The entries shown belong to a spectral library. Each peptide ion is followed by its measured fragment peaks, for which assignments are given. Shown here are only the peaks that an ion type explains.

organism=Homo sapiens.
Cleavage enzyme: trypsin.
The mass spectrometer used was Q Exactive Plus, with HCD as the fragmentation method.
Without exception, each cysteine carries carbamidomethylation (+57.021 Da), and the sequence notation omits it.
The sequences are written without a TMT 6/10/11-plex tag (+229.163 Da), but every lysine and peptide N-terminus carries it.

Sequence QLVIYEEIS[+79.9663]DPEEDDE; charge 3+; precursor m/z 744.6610
[136.075,64] <Y immonium>
[148.060,44] <y1>
[185.091,6] <int DP-28>
[199.107,14] <int PE-28>
[203.065,10] <int DD-28>
[213.086,8] <int DP>
[227.102,46] <int PE>
[230.169,34] <intact tag>
[231.060,13] <int DD>
[241.081,9] <int EE-18>
[245.076,13] <y2-18>
[259.091,8] <int EE>
[263.086,21] <y2>
[265.117,5] <int YE-28>
[293.112,12] <int YE>
[330.232,5] <a1>
[338.133,6] <int PEE-18>
[356.143,18] <int PEE>
[358.226,30] <b1>
[443.316,7] <a2>
[471.170,14] <int DPEE>
[471.311,60] <b2>
[542.384,8] <a3>
[570.378,94] <b3>
[586.198,9] <int PEEDD>
[655.469,6] <a4>
[683.462,100] <b4>
[846.524,34] <b5>
[975.564,24] <b6>
[1104.608,17] <b7>
Certainty: 0.99

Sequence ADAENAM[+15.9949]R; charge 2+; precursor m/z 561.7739
[157.108,2] <y1-18>
[158.092,5] <y1-17>
[175.119,25] <y1>
[230.170,13] <intact tag>
[258.156,2] <y2-64>
[273.212,4] <a1>
[301.207,5] <b1>
[329.192,1] <y3-64>
[388.239,3] <a2>
[416.233,15] <b2>
[443.235,8] <y4-64>
[459.275,1] <a3>
[487.271,9] <b3>
[529.774,100] <p-64^2>
[588.319,4] <a4>
[616.313,12] <b4>
[643.314,19] <y6-64>
[702.361,8] <a5>
[730.356,16] <b5>
[758.342,6] <y7-64>
[773.398,4] <a6>
[801.393,12] <b6>
[884.428,2] <b7-64>
Certainty: 0.99